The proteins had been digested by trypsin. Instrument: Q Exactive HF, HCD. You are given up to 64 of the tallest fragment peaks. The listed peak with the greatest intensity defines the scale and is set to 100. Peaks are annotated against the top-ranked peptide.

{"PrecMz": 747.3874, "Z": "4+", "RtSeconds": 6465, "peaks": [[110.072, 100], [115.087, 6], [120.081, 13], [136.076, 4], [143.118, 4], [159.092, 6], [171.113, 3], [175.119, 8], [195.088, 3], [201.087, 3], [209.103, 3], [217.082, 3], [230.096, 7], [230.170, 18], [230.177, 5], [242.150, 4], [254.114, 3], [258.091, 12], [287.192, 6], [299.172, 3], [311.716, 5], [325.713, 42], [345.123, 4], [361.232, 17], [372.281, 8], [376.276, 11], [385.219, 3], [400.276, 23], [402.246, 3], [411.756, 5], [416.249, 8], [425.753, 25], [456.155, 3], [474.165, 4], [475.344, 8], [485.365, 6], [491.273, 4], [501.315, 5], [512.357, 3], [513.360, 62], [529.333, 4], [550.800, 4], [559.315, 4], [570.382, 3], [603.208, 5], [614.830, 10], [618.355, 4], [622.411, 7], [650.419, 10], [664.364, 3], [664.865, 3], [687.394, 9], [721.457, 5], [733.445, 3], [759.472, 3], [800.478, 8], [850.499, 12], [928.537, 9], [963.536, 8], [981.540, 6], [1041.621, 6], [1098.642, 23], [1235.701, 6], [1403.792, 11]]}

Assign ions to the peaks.
y1 175.119 | y3 402.246 | y4 501.315 | y5 687.394 | y6 800.478 | y7 928.537 | y8 1041.621 | y9 1098.642 | y10 1235.701 | y10^2+ 618.355 | y12 1403.792 | b1 287.192 | b2 400.276 | b3 513.360 | b4 650.419 | b4^2+ 325.713 | b5 721.457 | b5^2+ 361.232 | b6 850.499 | b6^2+ 425.753 | b7 981.540 | b7^2+ 491.273 | y3-NH3 385.219 | b7-H2O 963.536 | a2 372.281 | a3 485.365 | int. GL-CO 143.118 | int. GL 171.113 | int. HG 195.088 | int. AE 201.087 | int. HA 209.103 | int. SE 217.082 | int. PC[Carbamidomethyl]-CO 230.096 | int. LQ 242.150 | int. PC[Carbamidomethyl] 258.091 | int. GLQ 299.172 | int. PC[Carbamidomethyl]S 345.123 | int. PC[Carbamidomethyl]SE 474.165 | int. PC[Carbamidomethyl]SEE 603.208 | H immonium 110.072 | W immonium 159.092 | tag ion 230.170

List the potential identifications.
1) [TMT6plex]-GILHAEMPC[Carbamidomethyl]SEEPAHGLQLWVNLR	firm